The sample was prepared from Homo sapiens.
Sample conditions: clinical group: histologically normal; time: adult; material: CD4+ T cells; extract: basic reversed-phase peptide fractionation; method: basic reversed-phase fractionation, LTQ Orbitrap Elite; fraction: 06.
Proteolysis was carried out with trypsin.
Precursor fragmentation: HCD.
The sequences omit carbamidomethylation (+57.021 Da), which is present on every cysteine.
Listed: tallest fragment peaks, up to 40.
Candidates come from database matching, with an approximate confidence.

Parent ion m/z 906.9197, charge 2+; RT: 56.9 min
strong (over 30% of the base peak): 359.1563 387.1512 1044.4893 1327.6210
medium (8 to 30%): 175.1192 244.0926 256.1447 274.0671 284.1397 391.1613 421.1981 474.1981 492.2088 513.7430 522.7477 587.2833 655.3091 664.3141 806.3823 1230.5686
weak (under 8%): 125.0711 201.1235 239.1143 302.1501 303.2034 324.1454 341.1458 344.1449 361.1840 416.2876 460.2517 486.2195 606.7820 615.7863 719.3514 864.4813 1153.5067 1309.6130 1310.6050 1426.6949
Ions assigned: 175.12 = y1 +R | 361.18 = y3 +AD | 460.25 = y4 +V | 719.35 = y6 +MQ | 806.38 = y7 +S | 1044.49 = y9 +HT | 522.75 = y9++ | 1230.57 = y10 +W | 615.79 = y10++ | 1327.62 = y11 +P | 664.31 = y11++ | 1426.69 = y12 +V | 274.07 = b2 +[Carbamyl]-DD | 387.15 = b3 +I | 486.22 = b4 +V | 513.74 = y9-H2O++ | 606.78 = y10-H2O++ | 1309.61 = y11-H2O | 1310.61 = y11-NH3 | 655.31 = y11-H2O++ | 359.16 = a3 | 239.11 = int HT | 256.14 = int PW-CO | 284.14 = int PW | 324.15 = int WH | 421.20 = int PWH
Interpretation: [Carbamyl]-DDIVPWHTSMQVADR
Chance of being right: 0.99
Elemental formula: C77H117N23O26S; Share of listed intensity explained: 79%; Protein: Palmitoyl-protein thioesterase ABHD10, mitochondrial (ABHD10, Q9NUJ1); Protein positions: 249-263; Residues whose order the peaks leave open: D1-D2, H7-T8, M10-Q11, A13-D14